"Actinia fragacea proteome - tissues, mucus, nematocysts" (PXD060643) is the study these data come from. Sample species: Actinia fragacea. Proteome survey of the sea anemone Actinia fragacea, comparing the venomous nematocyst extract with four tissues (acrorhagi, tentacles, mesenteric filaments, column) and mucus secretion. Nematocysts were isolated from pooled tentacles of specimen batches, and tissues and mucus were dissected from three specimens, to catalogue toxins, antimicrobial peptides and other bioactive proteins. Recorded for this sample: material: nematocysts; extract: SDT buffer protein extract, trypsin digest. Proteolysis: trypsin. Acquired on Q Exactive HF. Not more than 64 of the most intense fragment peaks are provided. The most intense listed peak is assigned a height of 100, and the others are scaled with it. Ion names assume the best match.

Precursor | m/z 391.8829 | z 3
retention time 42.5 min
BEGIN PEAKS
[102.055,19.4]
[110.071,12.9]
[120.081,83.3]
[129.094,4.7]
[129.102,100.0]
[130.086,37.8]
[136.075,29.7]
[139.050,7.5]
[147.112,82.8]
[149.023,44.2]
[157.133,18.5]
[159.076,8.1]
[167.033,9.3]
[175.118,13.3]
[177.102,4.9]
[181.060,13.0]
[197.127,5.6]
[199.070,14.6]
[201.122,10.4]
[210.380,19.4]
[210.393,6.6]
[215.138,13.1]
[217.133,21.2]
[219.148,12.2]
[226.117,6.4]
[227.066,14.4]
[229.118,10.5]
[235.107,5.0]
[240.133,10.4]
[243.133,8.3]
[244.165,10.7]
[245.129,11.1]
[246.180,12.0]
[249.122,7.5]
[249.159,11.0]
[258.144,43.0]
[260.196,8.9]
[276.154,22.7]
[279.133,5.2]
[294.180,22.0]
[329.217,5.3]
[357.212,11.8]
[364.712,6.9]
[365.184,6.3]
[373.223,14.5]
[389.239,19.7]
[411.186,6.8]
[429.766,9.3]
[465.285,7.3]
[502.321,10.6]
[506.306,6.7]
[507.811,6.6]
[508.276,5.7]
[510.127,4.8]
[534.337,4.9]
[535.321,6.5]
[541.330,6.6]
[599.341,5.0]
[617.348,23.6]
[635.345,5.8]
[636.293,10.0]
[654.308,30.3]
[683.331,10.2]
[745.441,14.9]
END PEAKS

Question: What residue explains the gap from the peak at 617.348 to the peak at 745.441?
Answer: Gap 128.093: lysine (K), residue mass 128.095.

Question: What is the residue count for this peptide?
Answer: Length: 10 residues.

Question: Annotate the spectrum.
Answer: 102.055 a1, 129.102 y1-H2O, 130.086 y1-NH3, 147.112 y1, 227.066 b2-H2O, 258.144 y2-H2O, 276.154 y2, 357.212 int(LKD), 364.712 y6-NH3++, 373.223 y6++, 389.239 y3, 411.186 b4-H2O, 429.766 y7++, 465.285 y8++, 502.321 y4, 599.341 y5-H2O, 617.348 y5, 654.308 b6-H2O, 745.441 y6

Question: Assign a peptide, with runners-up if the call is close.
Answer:
1. EDALKDLIEK 99%

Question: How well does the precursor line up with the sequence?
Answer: Referenced to the computed m/z of 391.8836, the error is -1.7 ppm.